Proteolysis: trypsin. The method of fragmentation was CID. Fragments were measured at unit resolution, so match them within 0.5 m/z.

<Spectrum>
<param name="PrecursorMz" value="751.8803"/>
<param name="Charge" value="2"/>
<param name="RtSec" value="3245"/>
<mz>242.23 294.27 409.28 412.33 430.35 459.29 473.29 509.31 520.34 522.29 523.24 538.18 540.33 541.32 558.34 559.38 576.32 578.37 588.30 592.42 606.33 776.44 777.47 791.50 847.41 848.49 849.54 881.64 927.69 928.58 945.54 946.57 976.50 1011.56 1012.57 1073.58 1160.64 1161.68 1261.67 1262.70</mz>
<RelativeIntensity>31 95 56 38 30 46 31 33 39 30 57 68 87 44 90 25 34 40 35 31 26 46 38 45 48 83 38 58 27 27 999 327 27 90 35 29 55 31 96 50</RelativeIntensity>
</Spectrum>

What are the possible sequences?
LQTSQPPLENTM(ox)K
ID confidence: almost certain

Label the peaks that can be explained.
945.54 -> y8, 946.57 -> y8 isotope, 1261.67 -> y11, 294.27 -> y2, 558.34 -> b5, 540.33 -> b5-H2O, 848.49 -> y7, 1160.64 -> y10, 1262.70 -> y11 isotope, 849.54 -> y7 isotope, 412.33 -> b4-H2O, 509.31 -> y4, 473.29 -> y8++, 242.23 -> b2, 1161.68 -> y10 isotope, 430.35 -> b4, 1073.58 -> y9, 976.50 -> b9-H2O, 559.38 -> b5 isotope

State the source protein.
Adenine deaminase (ade, Q6MJY0, Bdellovibrio bacteriovorus), residues 376 to 388.

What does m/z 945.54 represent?
Ion: y8. m/z: 945.54. Corresponds to the last 8 residues (PPLENTMK), charge 1+.